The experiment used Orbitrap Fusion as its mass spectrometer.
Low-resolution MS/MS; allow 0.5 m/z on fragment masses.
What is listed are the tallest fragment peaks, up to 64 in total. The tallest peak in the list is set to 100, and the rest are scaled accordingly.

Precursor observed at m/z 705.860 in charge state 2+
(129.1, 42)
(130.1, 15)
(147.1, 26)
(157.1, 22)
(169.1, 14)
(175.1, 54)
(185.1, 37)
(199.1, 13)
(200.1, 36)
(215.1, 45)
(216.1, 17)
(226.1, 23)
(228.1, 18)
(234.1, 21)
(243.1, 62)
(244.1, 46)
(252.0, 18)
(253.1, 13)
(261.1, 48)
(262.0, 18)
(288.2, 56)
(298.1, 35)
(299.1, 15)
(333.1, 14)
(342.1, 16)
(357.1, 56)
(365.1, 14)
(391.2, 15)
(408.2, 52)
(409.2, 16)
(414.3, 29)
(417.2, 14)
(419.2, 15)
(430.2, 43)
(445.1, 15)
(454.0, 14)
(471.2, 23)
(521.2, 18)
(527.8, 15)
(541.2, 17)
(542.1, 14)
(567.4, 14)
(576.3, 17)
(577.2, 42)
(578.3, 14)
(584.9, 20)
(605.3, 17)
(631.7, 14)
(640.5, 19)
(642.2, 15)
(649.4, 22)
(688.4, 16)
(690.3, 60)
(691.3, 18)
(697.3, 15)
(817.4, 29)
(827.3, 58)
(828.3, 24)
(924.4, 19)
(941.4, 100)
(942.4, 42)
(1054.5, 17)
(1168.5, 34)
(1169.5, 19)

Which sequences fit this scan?
IENINHLC[+57.0215]ELR
Conf.: very strong, 99%

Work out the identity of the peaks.
y1-H2O = 157.1, y1 = 175.1, a2 = 215.1, b2 = 243.1, y2 = 288.2, b3 = 357.1, y6(2+) = 414.3, y3 = 417.2, y7(2+) = 471.2, y8(2+) = 527.8, y4 = 577.2, y4+i = 578.3, y9(2+) = 584.9, y10(2+) = 649.4, y5 = 690.3, y5+i = 691.3, b7-NH3 = 817.4, y6 = 827.3, y6+i = 828.3, y7-NH3 = 924.4, y7 = 941.4, y7+i = 942.4, y8 = 1054.5, y9 = 1168.5, y9+i = 1169.5